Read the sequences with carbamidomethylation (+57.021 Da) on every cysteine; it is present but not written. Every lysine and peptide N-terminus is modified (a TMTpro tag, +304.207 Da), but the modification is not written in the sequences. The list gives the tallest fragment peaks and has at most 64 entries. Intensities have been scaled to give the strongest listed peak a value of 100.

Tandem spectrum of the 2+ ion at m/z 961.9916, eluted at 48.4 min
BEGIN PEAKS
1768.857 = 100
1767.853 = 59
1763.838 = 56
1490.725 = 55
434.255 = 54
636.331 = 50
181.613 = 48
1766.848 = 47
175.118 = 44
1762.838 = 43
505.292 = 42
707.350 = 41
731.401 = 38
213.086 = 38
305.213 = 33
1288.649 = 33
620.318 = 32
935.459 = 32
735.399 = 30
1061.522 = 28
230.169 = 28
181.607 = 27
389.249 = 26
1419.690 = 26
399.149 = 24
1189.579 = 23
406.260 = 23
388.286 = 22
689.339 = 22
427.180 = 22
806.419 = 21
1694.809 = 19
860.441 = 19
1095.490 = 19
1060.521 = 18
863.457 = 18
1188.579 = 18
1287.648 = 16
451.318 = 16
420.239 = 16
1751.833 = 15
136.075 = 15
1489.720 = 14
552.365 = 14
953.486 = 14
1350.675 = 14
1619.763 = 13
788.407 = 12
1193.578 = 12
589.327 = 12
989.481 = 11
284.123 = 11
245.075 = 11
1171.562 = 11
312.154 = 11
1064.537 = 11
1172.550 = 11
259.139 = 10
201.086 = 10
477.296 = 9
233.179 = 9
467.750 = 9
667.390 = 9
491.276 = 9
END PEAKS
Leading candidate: EAMVQAEEAAAEITR
Reliability: very strong
Modifications: only the fixed ones; Explained intensity: 32%; Cleavages seen: 11 of 14; Order not shown by the fragments: A11-E12, I13-T14
Ions assigned: 175.118 is y(1), 389.249 is y(3), 589.327 is y(5), 731.401 is y(7), 860.441 is y(8), 989.481 is y(9), 1060.521 is y(10), 1188.579 is y(11), 1287.648 is y(12), 1489.720 is y(14), 434.255 is b(1), 505.292 is b(2), 636.331 is b(3), 735.399 is b(4), 863.457 is b(5), 259.139 is y(2)-NH3, 1171.562 is y(11)-NH3, 406.260 is a(1), 477.296 is a(2), 305.213 is tag ion, 1189.579 is y(11) 13C

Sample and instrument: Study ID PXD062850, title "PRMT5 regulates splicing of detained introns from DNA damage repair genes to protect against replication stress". Derived from Homo sapiens. Experimental condition: material: Merkel cell carcinoma cells. The enzyme used for digestion was trypsin. The spectra come from Orbitrap Eclipse, and fragmentation was by HCD.